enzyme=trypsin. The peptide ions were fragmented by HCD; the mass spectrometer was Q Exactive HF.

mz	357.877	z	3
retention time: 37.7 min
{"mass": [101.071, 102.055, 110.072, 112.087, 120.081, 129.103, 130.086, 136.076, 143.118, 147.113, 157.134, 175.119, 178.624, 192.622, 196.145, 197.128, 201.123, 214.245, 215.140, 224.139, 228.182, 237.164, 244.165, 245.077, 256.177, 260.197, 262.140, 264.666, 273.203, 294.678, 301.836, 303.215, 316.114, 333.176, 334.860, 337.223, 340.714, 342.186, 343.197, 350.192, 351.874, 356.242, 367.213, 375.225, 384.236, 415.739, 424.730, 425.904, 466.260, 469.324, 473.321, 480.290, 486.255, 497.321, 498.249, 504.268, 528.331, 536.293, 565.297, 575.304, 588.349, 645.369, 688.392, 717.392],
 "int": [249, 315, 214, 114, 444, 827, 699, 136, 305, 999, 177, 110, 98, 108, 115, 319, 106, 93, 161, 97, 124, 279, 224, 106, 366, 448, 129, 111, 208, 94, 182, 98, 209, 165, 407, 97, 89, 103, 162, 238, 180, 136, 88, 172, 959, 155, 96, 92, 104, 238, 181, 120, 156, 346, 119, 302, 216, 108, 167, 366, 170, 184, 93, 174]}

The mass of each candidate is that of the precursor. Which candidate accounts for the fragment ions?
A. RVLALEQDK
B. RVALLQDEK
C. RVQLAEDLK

RVQLAEDLK, option C. In terms of matched b and y ions, the counts are 3 for A, 2 for B and 10 for C.

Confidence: 99%
Peak labels: 147.11 [y1] | 384.24 [b3] | 129.10 [y1-H2O] | 130.09 [y1-NH3] | 260.20 [y2] | 120.08 [b2-NH3^2] | 256.18 [b2] | 575.30 [y5] | 497.32 [b4] | 102.06 [imm E] | 504.27 [y4] | 101.07 [imm Q] | 469.32 [a4] | 316.11 [internal AED] | 351.87 [parent-H2O^3] | 375.23 [y3] | 486.26 [y4-H2O] | 356.24 [a3] | 228.18 [a2] | 480.29 [b4-NH3] | 112.09 [imm R-NH3] | 192.62 [b3^2] | 245.08 [internal ED] | 688.39 [y6] | 367.21 [b3-NH3]